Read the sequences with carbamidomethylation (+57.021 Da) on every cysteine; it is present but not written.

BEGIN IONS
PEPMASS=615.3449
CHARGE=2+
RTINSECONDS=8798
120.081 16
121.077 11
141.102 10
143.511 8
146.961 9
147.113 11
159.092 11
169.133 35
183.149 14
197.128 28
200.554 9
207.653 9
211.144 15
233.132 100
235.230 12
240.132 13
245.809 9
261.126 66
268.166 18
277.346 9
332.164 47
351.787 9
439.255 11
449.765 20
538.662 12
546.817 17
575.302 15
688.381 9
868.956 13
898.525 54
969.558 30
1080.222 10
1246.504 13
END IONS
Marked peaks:
| m/z | ion |
|---|---|
| 147.113 | y1 |
| 575.302 | y5 |
| 688.381 | y6 |
| 898.525 | y8 |
| 449.765 | y8^2 |
| 969.558 | y9 |
| 261.126 | b2 |
| 332.164 | b3 |
| 197.128 | b2-CH4SO |
| 268.166 | b3-CH4SO |
| 233.132 | a2 |
| 183.149 | int. PL-CO |
| 211.144 | int. PL |
| 439.255 | int. PLID |
Shortlist:
- M[Oxidation]IAPLIDELAK [50%]
- M[Oxidation]IAPLIDEIAK [50%]

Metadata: Biological source: Physcomitrium patens. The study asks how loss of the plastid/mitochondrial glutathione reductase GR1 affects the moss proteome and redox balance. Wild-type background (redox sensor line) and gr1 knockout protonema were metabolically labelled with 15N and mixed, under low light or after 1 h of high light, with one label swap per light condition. The sample: material: protonema; treatment: low light; mixed genotypes: wild type background (plastid roGFP2 sensor line) and gr1 knockout. Enzymatic digestion was performed using trypsin. Fragmentation was carried out by HCD, with Q Exactive as the instrument.